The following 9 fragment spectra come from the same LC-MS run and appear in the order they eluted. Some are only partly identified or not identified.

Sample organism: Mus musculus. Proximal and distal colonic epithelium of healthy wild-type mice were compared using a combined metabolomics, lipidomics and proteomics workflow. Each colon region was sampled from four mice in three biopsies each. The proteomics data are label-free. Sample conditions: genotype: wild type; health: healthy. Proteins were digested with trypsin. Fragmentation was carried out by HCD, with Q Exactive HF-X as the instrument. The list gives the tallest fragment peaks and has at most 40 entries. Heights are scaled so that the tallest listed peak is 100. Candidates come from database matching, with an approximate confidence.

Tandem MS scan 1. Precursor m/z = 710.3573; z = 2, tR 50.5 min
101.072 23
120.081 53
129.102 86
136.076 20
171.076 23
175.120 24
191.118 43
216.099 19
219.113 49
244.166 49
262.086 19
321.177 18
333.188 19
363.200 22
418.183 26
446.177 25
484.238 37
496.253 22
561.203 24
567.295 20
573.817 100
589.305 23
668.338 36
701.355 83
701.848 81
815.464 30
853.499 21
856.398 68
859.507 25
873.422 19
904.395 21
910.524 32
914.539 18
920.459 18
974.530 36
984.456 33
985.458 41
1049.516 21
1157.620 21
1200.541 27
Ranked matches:
1) GN(-nh3)GPHDNGIIVSTR (confidence 35%)
2) none of these (confidence 65%)
Fragment annotation: 175.12 y1 +R, 363.20 y3 +ST, 859.51 y8, 974.53 y9 +D, 446.18 b5, 561.20 b6 +D, 418.18 a5, 701.36 parent-H2O^2+, 701.85 parent-NH3^2+

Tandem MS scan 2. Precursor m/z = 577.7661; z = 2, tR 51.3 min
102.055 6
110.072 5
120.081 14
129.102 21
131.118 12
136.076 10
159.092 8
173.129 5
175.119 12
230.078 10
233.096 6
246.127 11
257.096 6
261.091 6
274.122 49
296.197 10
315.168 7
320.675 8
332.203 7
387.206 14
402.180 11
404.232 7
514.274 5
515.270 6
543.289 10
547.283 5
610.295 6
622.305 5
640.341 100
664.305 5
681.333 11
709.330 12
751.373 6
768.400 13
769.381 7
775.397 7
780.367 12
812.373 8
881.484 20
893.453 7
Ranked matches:
1) GGDLMAYDR(cit)R (confidence 40%)
2) none of these (confidence 60%)
Fragment annotation: 175.12 y1 +R, 332.20 y2 +R(cit), 610.30 y4 +YD, 681.33 y5 +A, 812.37 y6 +M, 230.08 b3 +GGD, 664.31 y5-NH3, 136.08 Imm-Y

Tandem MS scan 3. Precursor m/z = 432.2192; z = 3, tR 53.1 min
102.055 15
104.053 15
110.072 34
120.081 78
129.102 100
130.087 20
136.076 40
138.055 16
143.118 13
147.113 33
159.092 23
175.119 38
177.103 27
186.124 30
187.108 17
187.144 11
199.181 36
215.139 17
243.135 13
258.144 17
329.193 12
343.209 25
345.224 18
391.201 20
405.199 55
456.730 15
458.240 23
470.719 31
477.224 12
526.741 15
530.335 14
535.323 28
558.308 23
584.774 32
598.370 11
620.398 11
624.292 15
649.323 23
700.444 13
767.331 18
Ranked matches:
1) KLGFSHFGNMR as its M+1 isotope (confidence 70%)
2) none of these (confidence 30%)
Fragment annotation: 175.12 y1 +R, 477.22 y4 +GNM, 624.29 y5 +F, 526.74 y9^2+, 104.05 Imm-M, 110.07 Imm-H, 120.08 Imm-F

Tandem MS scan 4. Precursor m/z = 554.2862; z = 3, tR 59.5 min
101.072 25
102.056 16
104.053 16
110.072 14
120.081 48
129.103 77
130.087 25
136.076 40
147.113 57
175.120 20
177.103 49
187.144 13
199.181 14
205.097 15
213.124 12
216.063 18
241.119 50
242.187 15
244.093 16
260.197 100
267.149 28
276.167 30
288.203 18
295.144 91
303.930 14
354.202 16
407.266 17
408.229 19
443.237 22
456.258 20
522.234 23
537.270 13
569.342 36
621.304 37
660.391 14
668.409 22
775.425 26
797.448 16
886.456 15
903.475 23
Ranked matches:
1) IRADIVENQVMDTR as its M+1 isotope (confidence 75%)
2) IRADIVEN(deam)QVMDTR (confidence 15%)
The extra dalton could be deamidation or an isotope peak.
Fragment annotation (top candidate): 175.12 y1 +R, 276.17 y2 +T, 522.23 y4 +MD, 621.30 y5 +V, 456.26 b4, 569.34 b5 +I, 668.41 b6 +V, 797.45 b7 +E, 101.07 Imm-Q, 102.06 Imm-E, 104.05 Imm-M

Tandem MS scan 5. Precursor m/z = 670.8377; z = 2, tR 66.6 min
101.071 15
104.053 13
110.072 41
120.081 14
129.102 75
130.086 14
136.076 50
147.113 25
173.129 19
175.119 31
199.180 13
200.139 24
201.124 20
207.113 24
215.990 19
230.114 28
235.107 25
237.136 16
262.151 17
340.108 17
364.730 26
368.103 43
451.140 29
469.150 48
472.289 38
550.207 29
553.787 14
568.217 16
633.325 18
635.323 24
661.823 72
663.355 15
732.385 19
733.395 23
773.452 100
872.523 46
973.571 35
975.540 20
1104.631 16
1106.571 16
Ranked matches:
1) C(pyrocam)SHTVTSLPLSR (confidence 70%)
2) none of these (confidence 30%)
Fragment annotation: 175.12 y1 +R, 262.15 y2 +S, 472.29 y4 +PL, 773.45 y7 +TSL, 872.52 y8 +V, 973.57 y9 +T, 368.10 b3 +C(pyrocam)SH, 469.15 b4 +T, 568.22 b5 +V, 451.14 b4-H2O, 550.21 b5-H2O, 340.11 a3, 173.13 int(TV-CO), 201.12 int(TV), 110.07 Imm-H

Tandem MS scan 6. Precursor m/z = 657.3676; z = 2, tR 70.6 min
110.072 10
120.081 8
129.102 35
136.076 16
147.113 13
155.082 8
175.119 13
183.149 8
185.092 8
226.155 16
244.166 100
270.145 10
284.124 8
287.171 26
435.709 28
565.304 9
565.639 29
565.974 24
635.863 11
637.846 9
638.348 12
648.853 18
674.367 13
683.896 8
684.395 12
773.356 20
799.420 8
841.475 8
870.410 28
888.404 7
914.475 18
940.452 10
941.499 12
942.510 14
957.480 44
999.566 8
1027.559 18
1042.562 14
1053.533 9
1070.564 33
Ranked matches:
1) (carb)-RIPYTPGEIPK (confidence 25%)
2) none of these (confidence 75%)
Fragment annotation: 147.11 y1 +K, 244.17 y2 +P, 674.37 b5, 957.48 b8 +PGE, 1070.56 b9 +I, 129.10 y1-H2O, 226.16 y2-H2O, 940.45 b8-NH3, 1053.53 b9-NH3, 1042.56 a9, 648.85 parent-NH3^2+, 284.12 int(PGE), 136.08 Imm-Y

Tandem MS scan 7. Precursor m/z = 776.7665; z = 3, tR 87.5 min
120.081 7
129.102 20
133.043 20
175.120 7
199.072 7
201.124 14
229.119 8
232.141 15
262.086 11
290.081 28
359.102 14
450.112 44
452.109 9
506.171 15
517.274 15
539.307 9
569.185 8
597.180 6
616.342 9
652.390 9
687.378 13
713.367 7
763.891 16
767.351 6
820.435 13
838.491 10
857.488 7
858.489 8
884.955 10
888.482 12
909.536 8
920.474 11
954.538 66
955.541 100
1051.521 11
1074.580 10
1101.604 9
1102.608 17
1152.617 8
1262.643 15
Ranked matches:
1) KVAGMAKPNMIISVN(deam)GDLVTIR (confidence 45%)
2) none of these (confidence 55%)
Fragment annotation: 175.12 y1 +R, 888.48 y8, 1074.58 y10 +SV

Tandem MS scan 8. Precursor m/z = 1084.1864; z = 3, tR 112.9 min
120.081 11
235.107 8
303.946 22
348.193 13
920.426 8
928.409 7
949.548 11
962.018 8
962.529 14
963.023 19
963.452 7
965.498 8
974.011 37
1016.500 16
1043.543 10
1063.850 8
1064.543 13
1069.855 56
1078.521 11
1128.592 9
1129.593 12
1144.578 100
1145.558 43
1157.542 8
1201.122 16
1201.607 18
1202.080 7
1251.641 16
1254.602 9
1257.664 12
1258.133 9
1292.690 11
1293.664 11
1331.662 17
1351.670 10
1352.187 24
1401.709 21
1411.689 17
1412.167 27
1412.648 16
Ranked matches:
1) (carb)-VGTKC(cam)C(cam)TLPEDQRLPC(cam)VEDYLSAILNR (confidence 25%)
2) VGTK(carb)C(cam)C(cam)TLPEDQRLPC(cam)VEDYLSAILNR (confidence 10%)
3) none of these (confidence 65%)
Localization is not certain.
Fragment annotation (top candidate): 949.55 y8, 1292.69 y11 +VED, 974.01 y16^2+, 1144.58 y19^2+ +PED, 1201.12 y20^2+ +L, 1251.64 y21^2+ +T, 1331.66 y22^2+ +C(cam), 1411.69 y23^2+ +C(cam), 963.45 b8, 965.50 y16-NH3^2+, 1078.52 parent-NH3^3+

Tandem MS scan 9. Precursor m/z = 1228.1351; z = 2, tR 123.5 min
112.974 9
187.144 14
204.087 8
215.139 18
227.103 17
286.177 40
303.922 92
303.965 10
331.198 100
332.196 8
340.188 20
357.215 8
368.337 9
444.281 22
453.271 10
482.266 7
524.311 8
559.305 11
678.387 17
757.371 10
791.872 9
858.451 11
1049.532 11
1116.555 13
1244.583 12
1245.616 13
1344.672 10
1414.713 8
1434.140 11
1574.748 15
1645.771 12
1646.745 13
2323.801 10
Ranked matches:
1) TIAAPELLAC(cam)AVQEEWLDIPSK as its M+1 isotope (confidence 90%)
Fragment annotation: 331.20 y3 +PSK, 444.28 y4 +I, 559.31 y5 +D, 1116.56 y9, 1414.71 y12 +AVQ, 1574.75 y13 +C(cam), 1645.77 y14 +A, 1049.53 y18^2+, 215.14 b2 +TI, 286.18 b3 +A, 357.22 b4 +A, 678.39 b7-H2O, 187.14 a2, 227.10 int(PE), 340.19 int(PEL), 453.27 int(PELL), 524.31 int(PELLA)